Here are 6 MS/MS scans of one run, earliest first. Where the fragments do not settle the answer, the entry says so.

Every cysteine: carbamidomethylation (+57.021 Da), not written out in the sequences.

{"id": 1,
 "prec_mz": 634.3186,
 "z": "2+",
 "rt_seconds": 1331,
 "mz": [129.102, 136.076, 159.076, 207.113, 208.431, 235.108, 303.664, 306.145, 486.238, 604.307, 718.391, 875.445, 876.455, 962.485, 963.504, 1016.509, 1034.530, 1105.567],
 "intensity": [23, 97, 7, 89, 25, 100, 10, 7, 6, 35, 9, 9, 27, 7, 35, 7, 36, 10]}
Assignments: no ion series assigned
Proposed sequence: unknown

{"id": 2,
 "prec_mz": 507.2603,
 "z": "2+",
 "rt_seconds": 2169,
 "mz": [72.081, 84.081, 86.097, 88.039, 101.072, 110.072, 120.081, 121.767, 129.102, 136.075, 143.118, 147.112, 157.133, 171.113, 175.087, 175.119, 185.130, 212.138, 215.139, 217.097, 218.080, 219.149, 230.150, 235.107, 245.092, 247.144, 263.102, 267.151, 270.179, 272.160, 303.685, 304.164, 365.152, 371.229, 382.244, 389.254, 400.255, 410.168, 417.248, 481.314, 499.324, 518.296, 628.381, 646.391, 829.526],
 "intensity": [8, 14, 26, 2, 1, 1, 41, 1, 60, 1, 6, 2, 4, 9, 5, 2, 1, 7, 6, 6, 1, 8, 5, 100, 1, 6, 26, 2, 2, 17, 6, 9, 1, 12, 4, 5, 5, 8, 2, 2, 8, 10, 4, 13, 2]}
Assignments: no ion series assigned
Proposed sequence: no peptide assigned

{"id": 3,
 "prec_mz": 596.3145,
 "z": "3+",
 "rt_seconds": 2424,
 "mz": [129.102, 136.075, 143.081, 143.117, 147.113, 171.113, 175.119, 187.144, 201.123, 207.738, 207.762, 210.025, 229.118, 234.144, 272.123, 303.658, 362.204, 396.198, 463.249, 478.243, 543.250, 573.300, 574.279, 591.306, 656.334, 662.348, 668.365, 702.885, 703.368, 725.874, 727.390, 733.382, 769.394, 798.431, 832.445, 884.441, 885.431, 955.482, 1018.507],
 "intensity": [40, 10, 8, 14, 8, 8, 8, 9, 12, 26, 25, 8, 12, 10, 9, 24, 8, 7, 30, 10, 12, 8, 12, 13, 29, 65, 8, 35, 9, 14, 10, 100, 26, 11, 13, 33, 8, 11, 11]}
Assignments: no ion series assigned
Proposed sequence: unassigned

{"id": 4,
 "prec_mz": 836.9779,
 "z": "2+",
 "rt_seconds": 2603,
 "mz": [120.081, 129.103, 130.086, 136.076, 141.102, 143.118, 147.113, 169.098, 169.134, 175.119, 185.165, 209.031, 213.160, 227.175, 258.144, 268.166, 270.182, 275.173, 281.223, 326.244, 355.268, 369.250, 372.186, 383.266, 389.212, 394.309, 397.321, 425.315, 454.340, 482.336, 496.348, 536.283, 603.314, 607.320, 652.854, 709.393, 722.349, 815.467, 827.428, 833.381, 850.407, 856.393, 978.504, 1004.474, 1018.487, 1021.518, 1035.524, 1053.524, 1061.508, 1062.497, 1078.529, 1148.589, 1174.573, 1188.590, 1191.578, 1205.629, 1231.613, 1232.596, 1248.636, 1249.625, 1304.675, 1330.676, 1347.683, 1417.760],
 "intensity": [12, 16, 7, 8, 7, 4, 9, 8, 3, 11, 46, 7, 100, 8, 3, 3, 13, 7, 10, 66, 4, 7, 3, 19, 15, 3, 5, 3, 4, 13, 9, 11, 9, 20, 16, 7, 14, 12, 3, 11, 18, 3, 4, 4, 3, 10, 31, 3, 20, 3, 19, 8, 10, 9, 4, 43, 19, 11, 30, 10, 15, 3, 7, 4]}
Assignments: no ion series assigned
Proposed sequence: no reliable match

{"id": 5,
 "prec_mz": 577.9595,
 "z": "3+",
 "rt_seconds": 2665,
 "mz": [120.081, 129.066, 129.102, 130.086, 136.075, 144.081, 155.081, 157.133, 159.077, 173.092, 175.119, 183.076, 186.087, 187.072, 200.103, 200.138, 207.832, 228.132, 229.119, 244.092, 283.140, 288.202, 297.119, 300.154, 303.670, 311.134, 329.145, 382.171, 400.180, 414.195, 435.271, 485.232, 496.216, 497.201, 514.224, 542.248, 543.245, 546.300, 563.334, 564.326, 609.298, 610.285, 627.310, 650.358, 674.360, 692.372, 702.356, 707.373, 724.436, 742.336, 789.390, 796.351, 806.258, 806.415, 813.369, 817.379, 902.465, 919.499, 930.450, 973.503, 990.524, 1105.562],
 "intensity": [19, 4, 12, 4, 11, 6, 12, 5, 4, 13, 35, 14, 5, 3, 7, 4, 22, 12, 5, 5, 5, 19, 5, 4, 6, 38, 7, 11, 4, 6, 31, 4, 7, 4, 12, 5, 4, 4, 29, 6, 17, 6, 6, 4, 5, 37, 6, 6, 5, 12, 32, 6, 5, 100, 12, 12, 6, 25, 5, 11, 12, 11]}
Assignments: no ion series assigned
Proposed sequence: none found

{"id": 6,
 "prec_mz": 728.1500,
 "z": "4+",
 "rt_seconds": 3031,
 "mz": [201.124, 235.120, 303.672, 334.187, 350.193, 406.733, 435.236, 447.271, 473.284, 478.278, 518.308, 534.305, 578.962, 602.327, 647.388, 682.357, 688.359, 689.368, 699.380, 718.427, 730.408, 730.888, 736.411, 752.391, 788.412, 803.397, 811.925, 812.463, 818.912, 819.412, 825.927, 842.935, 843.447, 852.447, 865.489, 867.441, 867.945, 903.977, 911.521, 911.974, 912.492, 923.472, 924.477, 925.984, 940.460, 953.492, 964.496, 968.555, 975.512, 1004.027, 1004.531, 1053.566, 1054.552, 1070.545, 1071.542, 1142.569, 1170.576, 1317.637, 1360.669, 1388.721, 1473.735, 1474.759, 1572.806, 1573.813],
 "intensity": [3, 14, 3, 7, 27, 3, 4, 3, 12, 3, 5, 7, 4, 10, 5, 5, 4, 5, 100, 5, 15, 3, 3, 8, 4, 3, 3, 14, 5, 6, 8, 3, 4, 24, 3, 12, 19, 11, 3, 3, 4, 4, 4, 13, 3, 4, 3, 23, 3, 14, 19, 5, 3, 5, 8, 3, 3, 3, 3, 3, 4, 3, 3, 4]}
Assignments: no ion series assigned
Proposed sequence: no confident match

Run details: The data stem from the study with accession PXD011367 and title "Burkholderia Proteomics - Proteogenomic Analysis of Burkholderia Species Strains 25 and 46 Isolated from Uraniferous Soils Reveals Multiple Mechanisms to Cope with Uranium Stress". Material from Burkholderia sp. H5.7(2011) was analysed. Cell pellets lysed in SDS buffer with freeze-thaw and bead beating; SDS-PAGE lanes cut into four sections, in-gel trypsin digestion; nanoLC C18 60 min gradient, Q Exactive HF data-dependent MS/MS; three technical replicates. Recorded for this sample: strain: SRS-46; genome: SAMN08567954; material: cells; treatment: untreated (no uranium); dose: 0 µM uranium; time: 1 day; medium: 4 M medium with 0.04% yeast extract. Digestion of the proteins employed trypsin.